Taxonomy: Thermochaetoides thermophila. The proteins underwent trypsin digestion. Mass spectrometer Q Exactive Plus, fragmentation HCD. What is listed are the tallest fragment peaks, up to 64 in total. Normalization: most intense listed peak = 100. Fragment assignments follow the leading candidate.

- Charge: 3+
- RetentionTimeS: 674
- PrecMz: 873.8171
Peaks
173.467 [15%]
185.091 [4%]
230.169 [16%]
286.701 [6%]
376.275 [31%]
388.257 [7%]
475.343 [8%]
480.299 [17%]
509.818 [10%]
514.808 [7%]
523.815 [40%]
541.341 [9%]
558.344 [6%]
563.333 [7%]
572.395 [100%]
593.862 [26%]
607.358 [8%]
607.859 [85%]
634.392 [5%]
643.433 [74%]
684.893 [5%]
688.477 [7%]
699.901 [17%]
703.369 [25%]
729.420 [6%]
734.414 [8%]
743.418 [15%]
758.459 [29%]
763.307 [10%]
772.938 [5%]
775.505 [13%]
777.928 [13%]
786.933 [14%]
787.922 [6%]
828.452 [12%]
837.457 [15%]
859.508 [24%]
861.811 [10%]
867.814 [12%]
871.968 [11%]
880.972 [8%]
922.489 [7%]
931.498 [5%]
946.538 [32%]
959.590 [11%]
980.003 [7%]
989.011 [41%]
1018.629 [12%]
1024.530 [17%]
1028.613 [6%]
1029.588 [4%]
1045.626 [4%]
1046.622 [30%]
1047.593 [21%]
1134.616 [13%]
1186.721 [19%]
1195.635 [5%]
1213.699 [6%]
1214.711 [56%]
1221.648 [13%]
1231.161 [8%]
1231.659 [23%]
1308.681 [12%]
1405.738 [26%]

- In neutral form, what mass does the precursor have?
  First m/z − 1.00728, then × 3: 2618.429 Da.

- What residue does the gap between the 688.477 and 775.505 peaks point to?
  The spacing of 87.028 matches serine (S), whose residue mass is 87.032.

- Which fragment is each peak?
  m/z 185.091: int. SP
m/z 230.169: intact tag
m/z 286.701: y3++
m/z 376.275: y1+
m/z 388.257: b3++
m/z 475.343: y2+
m/z 480.299: b5++
m/z 514.808: b6-H2O++
m/z 523.815: b6++
m/z 563.333: b7-H2O++
m/z 572.395: y3+
m/z 607.859: b8++
m/z 643.433: y4+
m/z 688.477: b2+
m/z 699.901: b10++
m/z 703.369: y12++
m/z 734.414: b11-H2O++
m/z 743.418: b11++
m/z 758.459: y5+
m/z 775.505: b3+
m/z 777.928: b12-H2O++
m/z 786.933: b12++
m/z 828.452: b13-H2O++
m/z 837.457: b13++
m/z 859.508: y6+
m/z 867.814: precursor-H2O+++
m/z 871.968: b14-H2O++
m/z 880.972: b14++
m/z 922.489: b15-H2O++
m/z 931.498: b15++
m/z 946.538: y7+
m/z 959.590: b5+
m/z 980.003: b16-H2O++
m/z 989.011: b16++
m/z 1018.629: a6+
m/z 1024.530: b17++
m/z 1028.613: b6-H2O+
m/z 1029.588: b6-NH3+
m/z 1046.622: b6+
m/z 1047.593: y8+
m/z 1134.616: y9+
m/z 1186.721: a8+
m/z 1214.711: b8+
m/z 1221.648: y10+
m/z 1308.681: y11+
m/z 1405.738: y12+

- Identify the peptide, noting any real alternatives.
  {"[TMT6plex]-TK[TMT6plex]SPSSPAPSSSTSTDAPVK[TMT6plex]": "99%"}

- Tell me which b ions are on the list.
  b2, b3, b5, b6, b8, b10, b11, b12, b13, b14, b15, b16 and b17.